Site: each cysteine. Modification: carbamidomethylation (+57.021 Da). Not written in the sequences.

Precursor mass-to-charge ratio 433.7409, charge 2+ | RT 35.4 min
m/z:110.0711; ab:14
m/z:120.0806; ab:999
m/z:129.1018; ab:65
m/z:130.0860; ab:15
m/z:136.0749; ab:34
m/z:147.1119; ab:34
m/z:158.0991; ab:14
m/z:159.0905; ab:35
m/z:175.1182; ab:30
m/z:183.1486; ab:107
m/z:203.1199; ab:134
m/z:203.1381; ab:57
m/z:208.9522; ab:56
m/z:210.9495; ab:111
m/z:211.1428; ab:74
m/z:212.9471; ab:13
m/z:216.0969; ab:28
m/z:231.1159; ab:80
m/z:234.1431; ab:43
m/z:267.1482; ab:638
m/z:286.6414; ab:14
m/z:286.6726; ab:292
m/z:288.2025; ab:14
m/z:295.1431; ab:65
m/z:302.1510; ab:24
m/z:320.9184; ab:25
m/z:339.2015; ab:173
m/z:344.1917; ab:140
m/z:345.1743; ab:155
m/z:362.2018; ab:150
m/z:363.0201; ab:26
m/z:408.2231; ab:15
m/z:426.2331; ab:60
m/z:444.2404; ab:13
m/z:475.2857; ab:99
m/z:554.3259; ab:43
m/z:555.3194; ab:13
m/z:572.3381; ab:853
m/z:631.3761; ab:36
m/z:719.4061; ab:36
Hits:
- FFPIQSK 99%
Calculated mass: 865.4698 Da
Precursor error: -2.9 ppm
Bonds covered: 6 of 6
Protein match: DNA-directed primase/polymerase protein (PRIMPOL, Q96LW4)
Location: 312-318
Organism: Homo sapiens
Measured neutral mass: 865.467 Da
Fragment ions: {"147.1119": "y1", "234.1431": "y2", "362.2018": "y3", "475.2857": "y4", "572.3381": "y5", "286.6726": "y5²⁺", "719.4061": "y6", "295.1431": "b2", "129.1018": "y1-H2O", "130.0860": "y1-NH3", "344.1917": "y3-H2O", "345.1743": "y3-NH3", "554.3259": "y5-H2O", "267.1482": "a2", "183.1486": "int PI-CO", "211.1428": "int PI", "216.0969": "int QS", "339.2015": "int PIQ", "426.2331": "int PIQS", "120.0806": "imm(F)"}

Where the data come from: This sample is of Homo sapiens origin. The digestion used trypsin. Fragmentation used: HCD.